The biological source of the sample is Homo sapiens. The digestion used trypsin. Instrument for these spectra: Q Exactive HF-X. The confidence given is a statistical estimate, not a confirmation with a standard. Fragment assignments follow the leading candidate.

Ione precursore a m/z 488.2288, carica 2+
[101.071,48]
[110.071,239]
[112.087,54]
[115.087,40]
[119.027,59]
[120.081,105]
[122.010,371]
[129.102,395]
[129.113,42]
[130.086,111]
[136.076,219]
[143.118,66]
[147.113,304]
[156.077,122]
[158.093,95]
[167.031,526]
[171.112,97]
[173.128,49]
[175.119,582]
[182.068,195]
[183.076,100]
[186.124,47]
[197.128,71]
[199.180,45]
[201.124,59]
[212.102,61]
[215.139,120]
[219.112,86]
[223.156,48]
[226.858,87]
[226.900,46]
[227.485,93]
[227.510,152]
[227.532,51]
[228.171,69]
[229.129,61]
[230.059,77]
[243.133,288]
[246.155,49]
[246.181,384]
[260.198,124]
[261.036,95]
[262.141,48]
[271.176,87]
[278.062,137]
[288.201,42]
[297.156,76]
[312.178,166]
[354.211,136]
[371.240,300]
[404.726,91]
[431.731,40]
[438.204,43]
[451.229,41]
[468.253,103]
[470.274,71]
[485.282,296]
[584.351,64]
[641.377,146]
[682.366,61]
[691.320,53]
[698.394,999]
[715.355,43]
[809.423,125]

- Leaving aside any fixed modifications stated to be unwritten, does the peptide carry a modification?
  Yes, the peptide has methylthio (MMTS) blocking on C1.

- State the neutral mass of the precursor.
  974.443 Da, from (m/z − 1.00728) × 2.

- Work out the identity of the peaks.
  y(1) +R at 175.12, y(3) +PV at 371.24, y(4) +N at 485.28, y(5) +V at 584.35, y(6) +G at 641.38, y(7) +G at 698.39, b(2) +C[Methylthio]Q at 278.06, y(1)-NH3 at 158.09, y(3)-NH3 at 354.21, y(4)-NH3 at 468.25, y(8)-NH3 at 809.42, b(2)-NH3 at 261.04, a(1) at 122.01, imm Q at 101.07, imm R-NH3 at 112.09, imm R at 129.11

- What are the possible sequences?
  C[Methylthio]QGGVNPVR
Assignment confidence: 99%
Other candidates: nothing close

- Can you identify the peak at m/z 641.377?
  The annotation at m/z 641.377 is y(6), which stands for the last 6 residues (GVNPVR), charge 1+.

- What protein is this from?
  Sortilin (SORT1, Q99523), residues 723 to 731.

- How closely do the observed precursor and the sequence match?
  By calculation the m/z is 488.2286, which means an error of +0.5 ppm.